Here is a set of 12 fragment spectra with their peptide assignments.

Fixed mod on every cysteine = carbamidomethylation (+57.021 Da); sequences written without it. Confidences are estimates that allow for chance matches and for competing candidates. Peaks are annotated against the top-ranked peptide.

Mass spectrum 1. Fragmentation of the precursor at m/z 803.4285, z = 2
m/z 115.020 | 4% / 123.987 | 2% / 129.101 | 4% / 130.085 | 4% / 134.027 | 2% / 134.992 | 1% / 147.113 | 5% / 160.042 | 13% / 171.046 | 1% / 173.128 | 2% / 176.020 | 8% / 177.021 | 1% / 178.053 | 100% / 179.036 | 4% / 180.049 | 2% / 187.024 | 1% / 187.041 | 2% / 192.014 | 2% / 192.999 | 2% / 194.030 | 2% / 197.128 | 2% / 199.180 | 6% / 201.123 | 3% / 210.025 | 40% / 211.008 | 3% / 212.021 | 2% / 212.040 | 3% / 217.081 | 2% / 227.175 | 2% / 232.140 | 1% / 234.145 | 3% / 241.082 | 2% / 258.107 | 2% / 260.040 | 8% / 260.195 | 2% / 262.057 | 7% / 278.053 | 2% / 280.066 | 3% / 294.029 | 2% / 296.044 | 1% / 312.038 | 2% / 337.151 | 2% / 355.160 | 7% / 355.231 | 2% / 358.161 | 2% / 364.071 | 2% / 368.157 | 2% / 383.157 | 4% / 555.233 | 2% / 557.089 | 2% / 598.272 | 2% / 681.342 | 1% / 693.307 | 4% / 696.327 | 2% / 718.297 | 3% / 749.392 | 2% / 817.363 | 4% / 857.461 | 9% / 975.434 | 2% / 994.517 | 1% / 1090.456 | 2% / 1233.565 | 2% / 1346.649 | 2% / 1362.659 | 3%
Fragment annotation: 129.101 (y1-H2O); 130.085 (y1-NH3); 147.113 (y1); 199.180 (a2); 227.175 (b2); 260.195 (y2); 355.231 (b3); 681.342 (y11-H2O^2); 749.392 (b6); 857.461 (y7); 994.517 (y8); 1233.565 (b10); 1346.649 (b11); 1362.659 (y11-NH3)
Assignment: LIQEQHPEEELIK - 0.90
PTMs: none
From protein: Spectrin alpha chain, non-erythrocytic 1 (Sptan1, P16546)
Position in protein: 215-227

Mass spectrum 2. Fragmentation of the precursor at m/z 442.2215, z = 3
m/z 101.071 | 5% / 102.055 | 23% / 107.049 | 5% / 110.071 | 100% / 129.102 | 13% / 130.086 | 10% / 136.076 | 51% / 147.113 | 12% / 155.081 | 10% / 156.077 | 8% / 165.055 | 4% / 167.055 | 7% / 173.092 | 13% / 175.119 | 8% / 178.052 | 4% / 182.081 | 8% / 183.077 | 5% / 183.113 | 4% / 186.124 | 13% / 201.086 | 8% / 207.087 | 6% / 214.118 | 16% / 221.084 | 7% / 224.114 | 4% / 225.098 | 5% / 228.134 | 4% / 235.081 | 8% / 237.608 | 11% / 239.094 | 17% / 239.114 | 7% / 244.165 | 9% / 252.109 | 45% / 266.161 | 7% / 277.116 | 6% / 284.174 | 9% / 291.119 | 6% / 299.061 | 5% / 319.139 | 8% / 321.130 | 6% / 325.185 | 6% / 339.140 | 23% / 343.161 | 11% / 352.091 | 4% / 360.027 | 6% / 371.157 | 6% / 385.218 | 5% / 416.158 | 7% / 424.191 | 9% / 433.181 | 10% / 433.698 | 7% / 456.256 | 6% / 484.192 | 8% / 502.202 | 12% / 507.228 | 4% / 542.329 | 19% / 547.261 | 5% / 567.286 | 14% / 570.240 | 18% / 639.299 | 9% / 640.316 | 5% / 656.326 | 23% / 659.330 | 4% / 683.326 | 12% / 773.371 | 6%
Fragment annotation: 101.071 (Q immonium); 102.055 (E immonium); 110.071 (H immonium); 129.102 (y1-H2O); 130.086 (y1-NH3); 147.113 (y1); 207.087 (b2-H2O); 225.098 (b2); 325.185 (PVQ internal); 424.191 (b4); 507.228 (b5-H2O); 542.329 (y5)
Assignment: HSAQTEEPVQAK - 0.90
PTMs: none
From protein: Pericentriolar material 1 protein (Pcm1, Q9R0L6)
Position in protein: 1331-1342

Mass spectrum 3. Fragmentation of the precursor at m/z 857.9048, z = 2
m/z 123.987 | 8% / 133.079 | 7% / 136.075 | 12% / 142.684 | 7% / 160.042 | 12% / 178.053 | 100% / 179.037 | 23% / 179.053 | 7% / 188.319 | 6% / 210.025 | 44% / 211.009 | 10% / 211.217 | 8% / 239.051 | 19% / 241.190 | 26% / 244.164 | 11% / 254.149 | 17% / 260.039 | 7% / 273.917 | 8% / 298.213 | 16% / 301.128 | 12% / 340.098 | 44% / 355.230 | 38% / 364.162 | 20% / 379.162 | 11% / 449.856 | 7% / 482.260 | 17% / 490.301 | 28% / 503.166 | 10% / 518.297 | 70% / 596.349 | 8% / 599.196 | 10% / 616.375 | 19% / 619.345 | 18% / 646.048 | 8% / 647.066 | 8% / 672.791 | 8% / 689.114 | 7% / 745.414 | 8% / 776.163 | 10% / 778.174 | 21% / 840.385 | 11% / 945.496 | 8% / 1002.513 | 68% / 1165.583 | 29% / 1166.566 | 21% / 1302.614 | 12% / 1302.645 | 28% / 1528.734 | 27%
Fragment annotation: 136.075 (Y immonium); 364.162 (PEH internal); 616.375 (y6); 745.414 (y7); 945.496 (y9); 1002.513 (y10); 1165.583 (y11); 1302.645 (y12); 1528.734 (y14)
Assignment: ADPEHYGAEEGVATLR - 0.90
PTMs: none
From protein: Acrosomal protein KIAA1210 (Kiaa1210, E9Q0C6)
Position in protein: 1096-1111

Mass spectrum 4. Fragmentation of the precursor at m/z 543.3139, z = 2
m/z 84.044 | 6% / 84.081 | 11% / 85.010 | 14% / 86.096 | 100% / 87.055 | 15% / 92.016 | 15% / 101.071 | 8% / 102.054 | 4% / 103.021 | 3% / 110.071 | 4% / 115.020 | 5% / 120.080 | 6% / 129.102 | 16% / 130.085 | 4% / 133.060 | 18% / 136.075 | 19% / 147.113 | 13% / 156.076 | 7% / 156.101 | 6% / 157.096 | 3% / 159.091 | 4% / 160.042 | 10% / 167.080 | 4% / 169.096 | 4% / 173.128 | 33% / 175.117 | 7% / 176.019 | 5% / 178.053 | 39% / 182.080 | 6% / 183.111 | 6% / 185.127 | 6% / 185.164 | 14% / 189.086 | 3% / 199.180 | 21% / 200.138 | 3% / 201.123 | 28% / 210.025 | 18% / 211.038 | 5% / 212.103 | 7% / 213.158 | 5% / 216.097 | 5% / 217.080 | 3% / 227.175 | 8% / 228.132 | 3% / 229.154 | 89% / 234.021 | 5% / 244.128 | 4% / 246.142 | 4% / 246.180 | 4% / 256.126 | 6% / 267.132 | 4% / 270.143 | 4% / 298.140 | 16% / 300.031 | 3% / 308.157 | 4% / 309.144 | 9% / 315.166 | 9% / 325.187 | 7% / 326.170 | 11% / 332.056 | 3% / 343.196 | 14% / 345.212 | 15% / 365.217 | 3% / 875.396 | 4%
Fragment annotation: 84.044 (Q-NH3 immonium); 84.081 (K-NH3 immonium); 86.096 (L/I immonium); 101.071 (Q immonium); 129.102 (y1-H2O); 130.085 (y1-NH3); 147.113 (y1); 199.180 (a2); 227.175 (b2); 326.170 (DIP internal); 345.212 (y3)
Assignment: LLSQADIPTK - 0.85
PTMs: none
From protein: EF-hand calcium-binding domain-containing protein 5 (Efcab5, A0JP43)
Position in protein: 10-19

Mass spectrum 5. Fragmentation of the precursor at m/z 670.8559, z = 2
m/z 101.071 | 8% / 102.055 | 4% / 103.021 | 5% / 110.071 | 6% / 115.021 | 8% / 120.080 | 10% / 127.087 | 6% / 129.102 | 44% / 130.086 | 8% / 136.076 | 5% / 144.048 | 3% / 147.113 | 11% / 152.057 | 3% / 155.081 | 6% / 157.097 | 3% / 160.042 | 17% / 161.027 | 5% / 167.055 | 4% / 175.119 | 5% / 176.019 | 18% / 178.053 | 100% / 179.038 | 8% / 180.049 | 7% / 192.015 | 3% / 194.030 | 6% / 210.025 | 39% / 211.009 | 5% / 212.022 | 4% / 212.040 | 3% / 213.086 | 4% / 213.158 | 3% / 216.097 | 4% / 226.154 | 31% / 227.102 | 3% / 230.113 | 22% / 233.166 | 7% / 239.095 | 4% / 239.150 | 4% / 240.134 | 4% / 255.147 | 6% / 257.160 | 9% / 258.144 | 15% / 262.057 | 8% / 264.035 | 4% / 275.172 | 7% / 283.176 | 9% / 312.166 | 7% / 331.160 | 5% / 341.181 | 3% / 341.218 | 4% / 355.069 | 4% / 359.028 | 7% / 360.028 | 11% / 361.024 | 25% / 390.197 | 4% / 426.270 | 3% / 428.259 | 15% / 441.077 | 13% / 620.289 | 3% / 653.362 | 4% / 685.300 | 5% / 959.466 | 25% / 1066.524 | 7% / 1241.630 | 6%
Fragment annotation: 101.071 (Q immonium); 102.055 (E immonium); 129.102 (a2); 130.086 (y1-NH3); 147.113 (y1); 157.097 (b2); 226.154 (a3); 257.160 (y2-H2O); 258.144 (y2-NH3); 275.172 (y2); 283.176 (GPK internal); 390.197 (y3); 620.289 (y5); 685.300 (PELTED internal); 959.466 (y8); 1066.524 (b10); 1241.630 (y11)
Assignment: VGPKPELTEDQK - 0.99
PTMs: none
From protein: Centrin-1 (Cetn1, P41209)
Position in protein: 19-30

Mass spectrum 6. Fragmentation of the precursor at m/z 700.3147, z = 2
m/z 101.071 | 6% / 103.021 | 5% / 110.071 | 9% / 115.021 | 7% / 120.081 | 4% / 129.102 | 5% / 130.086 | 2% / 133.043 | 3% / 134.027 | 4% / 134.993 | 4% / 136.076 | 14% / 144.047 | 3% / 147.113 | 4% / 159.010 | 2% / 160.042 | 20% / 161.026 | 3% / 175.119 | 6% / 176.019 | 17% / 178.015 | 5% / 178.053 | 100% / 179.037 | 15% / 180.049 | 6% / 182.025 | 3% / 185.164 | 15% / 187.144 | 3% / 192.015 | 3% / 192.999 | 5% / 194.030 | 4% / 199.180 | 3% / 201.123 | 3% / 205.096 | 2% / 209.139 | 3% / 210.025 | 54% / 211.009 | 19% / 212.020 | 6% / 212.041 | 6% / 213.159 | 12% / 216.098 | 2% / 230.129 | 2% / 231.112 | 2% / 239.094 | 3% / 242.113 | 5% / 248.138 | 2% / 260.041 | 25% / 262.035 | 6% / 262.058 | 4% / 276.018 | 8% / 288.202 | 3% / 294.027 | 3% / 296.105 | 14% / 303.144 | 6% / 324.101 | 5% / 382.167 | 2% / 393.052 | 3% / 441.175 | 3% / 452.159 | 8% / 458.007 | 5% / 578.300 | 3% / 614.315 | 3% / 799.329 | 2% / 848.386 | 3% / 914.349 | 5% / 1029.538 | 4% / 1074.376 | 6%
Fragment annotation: 120.081 (F immonium); 129.102 (y1-H2O); 130.086 (y1-NH3); 133.043 (C(cam) immonium); 147.113 (y1); 185.164 (a2); 213.159 (b2); 799.329 (y6); 914.349 (y7); 1074.376 (y8)
Assignment: VLLCDCDEFTK - 0.90
PTMs: only the fixed ones
From protein: EF-hand domain-containing family member C2 (Efhc2, Q9D485)
Position in protein: 351-361

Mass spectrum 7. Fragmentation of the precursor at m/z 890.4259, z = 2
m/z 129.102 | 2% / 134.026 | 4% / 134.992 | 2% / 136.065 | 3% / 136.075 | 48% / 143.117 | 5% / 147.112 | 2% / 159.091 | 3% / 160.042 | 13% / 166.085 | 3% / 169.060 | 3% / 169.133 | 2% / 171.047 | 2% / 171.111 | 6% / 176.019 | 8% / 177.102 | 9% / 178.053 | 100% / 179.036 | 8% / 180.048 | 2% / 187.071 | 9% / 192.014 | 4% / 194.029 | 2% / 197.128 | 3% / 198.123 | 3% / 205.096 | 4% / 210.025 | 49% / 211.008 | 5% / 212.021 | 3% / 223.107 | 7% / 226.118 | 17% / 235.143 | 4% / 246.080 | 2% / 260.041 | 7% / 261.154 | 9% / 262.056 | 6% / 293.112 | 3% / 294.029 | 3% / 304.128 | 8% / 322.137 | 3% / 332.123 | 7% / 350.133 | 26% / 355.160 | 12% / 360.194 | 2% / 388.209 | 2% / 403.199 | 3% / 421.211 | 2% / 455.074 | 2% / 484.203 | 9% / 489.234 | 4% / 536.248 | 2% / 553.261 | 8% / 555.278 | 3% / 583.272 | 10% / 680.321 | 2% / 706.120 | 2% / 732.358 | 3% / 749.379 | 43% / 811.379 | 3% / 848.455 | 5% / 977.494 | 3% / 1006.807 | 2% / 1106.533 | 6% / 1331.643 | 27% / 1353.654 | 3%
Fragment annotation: 129.102 (y1-H2O); 136.075 (Y immonium); 147.112 (y1); 169.060 (b2-H2O); 187.071 (b2); 261.154 (y2); 322.137 (a3); 332.123 (b3-H2O); 350.133 (b3); 355.160 (PQE internal); 484.203 (PQEE internal); 489.234 (PVYE internal); 553.261 (y4); 583.272 (PQEEV internal); 680.321 (PQEEVP internal); 732.358 (y6-NH3); 749.379 (y6); 848.455 (y7); 977.494 (y8); 1106.533 (y9); 1331.643 (y11)
Assignment: EGYVPQEEVPVYENK - 0.99
PTMs: none
From protein: Partner of Y14 and mago (Pym1, Q8CHP5)
Position in protein: 34-48

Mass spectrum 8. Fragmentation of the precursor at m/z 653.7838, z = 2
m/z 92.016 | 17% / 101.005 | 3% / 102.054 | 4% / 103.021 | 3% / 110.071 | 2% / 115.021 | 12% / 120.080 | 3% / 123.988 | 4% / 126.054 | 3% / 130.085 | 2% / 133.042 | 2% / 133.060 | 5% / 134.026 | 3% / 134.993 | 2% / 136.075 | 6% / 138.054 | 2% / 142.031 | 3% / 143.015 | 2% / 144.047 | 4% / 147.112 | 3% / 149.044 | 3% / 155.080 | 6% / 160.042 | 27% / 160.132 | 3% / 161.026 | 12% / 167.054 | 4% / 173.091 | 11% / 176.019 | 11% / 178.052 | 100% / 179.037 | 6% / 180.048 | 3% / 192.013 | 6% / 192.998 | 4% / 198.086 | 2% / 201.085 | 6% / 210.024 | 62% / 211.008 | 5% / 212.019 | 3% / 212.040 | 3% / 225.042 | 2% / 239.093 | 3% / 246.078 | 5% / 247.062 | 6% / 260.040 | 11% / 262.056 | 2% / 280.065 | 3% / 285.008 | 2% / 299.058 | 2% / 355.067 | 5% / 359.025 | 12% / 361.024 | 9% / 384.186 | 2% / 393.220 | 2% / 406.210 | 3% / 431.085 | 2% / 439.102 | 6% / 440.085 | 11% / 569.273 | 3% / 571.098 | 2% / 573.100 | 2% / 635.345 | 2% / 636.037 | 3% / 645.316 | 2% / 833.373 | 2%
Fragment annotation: 102.054 (E immonium); 130.085 (y1-NH3); 133.042 (C(cam) immonium); 136.075 (Y immonium); 147.112 (y1); 173.091 (a2); 201.085 (b2); 406.210 (y3); 569.273 (y4); 833.373 (y6)
Assignment: AEDSATYYCVK - 0.90
PTMs: only the fixed ones

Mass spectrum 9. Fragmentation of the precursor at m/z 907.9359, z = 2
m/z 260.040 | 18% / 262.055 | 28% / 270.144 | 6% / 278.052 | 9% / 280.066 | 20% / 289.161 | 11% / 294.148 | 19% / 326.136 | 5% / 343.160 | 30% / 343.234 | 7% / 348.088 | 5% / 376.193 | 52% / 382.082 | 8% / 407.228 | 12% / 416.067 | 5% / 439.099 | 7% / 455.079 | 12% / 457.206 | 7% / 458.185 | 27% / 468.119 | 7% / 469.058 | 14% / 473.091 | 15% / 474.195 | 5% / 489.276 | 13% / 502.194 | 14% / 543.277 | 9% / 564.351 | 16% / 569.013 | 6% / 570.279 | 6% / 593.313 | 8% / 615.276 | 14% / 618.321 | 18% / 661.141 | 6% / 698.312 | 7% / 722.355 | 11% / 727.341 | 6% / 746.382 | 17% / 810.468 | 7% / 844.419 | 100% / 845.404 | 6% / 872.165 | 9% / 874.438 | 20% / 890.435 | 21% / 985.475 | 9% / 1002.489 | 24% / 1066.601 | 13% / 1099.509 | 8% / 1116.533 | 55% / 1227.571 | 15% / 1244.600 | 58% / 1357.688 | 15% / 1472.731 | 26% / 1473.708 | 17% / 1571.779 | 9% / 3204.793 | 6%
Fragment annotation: 289.161 (y2); 326.136 (b3-NH3); 343.160 (b3); 376.193 (y3); 458.185 (b4); 489.276 (y4); 618.321 (y5); 746.382 (y6); 874.438 (y7); 985.475 (y8-NH3); 1002.489 (y8); 1099.509 (y9-NH3); 1116.533 (y9); 1227.571 (y10-NH3); 1244.600 (y10); 1357.688 (y11); 1472.731 (y12); 1571.779 (y13)
Assignment: NEVDIQNQQQEISNR - 0.99
PTMs: none
From protein: Tektin-like protein 1 (Tektl1, Q9D4K7)
Position in protein: 317-331

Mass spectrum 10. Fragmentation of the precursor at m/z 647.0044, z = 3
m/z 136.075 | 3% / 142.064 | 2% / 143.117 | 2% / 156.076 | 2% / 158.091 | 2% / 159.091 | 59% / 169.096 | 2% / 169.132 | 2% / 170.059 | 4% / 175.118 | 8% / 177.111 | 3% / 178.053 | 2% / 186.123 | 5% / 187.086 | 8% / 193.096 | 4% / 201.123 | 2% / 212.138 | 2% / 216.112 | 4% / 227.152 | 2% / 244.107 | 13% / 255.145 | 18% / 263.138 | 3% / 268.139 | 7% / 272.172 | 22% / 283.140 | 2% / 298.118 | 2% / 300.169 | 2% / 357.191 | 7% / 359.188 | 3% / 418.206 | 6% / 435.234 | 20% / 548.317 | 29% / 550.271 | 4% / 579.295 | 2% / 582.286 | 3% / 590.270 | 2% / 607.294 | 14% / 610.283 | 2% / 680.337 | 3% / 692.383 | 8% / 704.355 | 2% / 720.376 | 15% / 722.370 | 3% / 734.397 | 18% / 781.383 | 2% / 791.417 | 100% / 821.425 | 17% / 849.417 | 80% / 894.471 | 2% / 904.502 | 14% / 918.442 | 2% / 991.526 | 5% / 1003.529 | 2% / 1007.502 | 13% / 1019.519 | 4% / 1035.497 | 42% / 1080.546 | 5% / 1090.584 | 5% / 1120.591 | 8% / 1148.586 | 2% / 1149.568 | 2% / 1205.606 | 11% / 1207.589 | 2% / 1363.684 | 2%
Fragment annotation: 136.075 (Y immonium); 158.091 (y1-NH3); 159.091 (W immonium); 175.118 (y1); 216.112 (GW-CO internal); 244.107 (GW internal); 255.145 (y2-NH3); 268.139 (b2); 272.172 (y2); 283.140 (PGQ internal); 300.169 (WI internal); 357.191 (WIG internal); 359.188 (y5-NH3^2); 418.206 (y3-NH3); 435.234 (y3); 548.317 (y4); 550.271 (b5); 579.295 (a6); 582.286 (PGQGLE internal); 590.270 (b6-NH3); 607.294 (b6); 692.383 (a7); 720.376 (b7); 734.397 (y5); 791.417 (y6); 821.425 (a8); 849.417 (b8); 904.502 (y7); 1007.502 (a9); 1035.497 (b9); 1090.584 (y8); 1120.591 (a10); 1148.586 (b10); 1205.606 (b11)
Assignment: (pyro)-QRPGQGLEWIGWIYPR - 0.99
PTMs: cyclisation to pyroglutamate on the N-terminus

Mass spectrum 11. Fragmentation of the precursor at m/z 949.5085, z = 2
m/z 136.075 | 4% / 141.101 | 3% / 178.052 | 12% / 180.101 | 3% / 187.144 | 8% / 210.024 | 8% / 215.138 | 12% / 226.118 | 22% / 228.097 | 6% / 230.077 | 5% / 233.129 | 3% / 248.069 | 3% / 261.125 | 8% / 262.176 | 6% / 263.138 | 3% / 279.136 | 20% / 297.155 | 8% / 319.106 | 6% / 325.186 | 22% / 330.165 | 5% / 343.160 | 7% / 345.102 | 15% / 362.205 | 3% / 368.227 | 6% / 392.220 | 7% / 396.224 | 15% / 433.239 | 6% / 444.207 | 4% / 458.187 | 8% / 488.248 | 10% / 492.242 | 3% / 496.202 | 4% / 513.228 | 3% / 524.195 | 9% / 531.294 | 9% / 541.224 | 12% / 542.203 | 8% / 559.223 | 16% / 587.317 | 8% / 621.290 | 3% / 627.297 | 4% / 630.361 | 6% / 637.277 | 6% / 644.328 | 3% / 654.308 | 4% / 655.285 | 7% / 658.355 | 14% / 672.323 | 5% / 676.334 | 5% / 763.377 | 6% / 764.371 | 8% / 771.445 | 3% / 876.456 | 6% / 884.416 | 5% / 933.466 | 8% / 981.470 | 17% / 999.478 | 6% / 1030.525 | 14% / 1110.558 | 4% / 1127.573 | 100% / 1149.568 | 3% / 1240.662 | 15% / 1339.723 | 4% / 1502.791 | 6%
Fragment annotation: 136.075 (Y immonium); 141.101 (a2); 297.155 (b3); 325.186 (PQV internal); 362.205 (VYV internal); 368.227 (a4); 396.224 (b4); 488.248 (PQVY internal); 492.242 (PPPAE internal); 587.317 (PQVYV internal); 621.290 (PPPAEE internal); 630.361 (a6); 658.355 (b6); 771.445 (b7); 876.456 (b16^2); 933.466 (y8); 1030.525 (y9); 1110.558 (y10-NH3); 1127.573 (y10); 1240.662 (y11); 1339.723 (y12); 1502.791 (y13)
Assignment: APQVYVLPPPAEEMTKK - 0.99
PTMs: none

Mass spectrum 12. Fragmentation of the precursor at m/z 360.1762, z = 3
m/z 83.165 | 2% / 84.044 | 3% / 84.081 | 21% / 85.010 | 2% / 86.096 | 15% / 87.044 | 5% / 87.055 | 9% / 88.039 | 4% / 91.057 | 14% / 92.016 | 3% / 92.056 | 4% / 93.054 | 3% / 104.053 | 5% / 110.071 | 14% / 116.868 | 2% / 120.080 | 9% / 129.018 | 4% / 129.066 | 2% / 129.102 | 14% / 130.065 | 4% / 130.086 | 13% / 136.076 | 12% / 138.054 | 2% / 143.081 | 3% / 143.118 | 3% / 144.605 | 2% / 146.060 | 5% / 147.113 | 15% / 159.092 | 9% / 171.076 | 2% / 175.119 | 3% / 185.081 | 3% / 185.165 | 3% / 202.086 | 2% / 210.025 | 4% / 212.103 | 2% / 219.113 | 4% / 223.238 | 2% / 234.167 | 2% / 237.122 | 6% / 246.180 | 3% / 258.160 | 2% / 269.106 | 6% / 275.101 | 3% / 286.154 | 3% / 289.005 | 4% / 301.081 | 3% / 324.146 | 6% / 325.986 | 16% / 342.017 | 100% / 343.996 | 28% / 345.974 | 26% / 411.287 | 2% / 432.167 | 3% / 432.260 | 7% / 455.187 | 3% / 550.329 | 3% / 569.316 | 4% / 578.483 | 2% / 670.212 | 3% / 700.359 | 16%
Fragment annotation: 84.081 (K-NH3 immonium); 87.055 (a1); 104.053 (M immonium); 110.071 (H immonium); 129.102 (y1-H2O); 130.086 (y1-NH3); 136.076 (Y immonium); 147.113 (y1); 159.092 (W immonium); 246.180 (y2); 432.167 (YMH internal); 432.260 (y3); 455.187 (MHW internal); 569.316 (y4); 700.359 (y5)
Assignment: NTYMHWVK - 0.99
PTMs: none
From protein: Immunoglobulin heavy variable V14-3 (Ighv14-3, A0A075B5R9)
Position in protein: 50-57

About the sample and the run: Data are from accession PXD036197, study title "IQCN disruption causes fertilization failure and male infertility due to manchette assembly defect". Source species: Mus musculus. The peptides come from proteins digested with trypsin. Instrument | Q Exactive HF. The software merged each recognised isotope cluster into one peak at charge 1.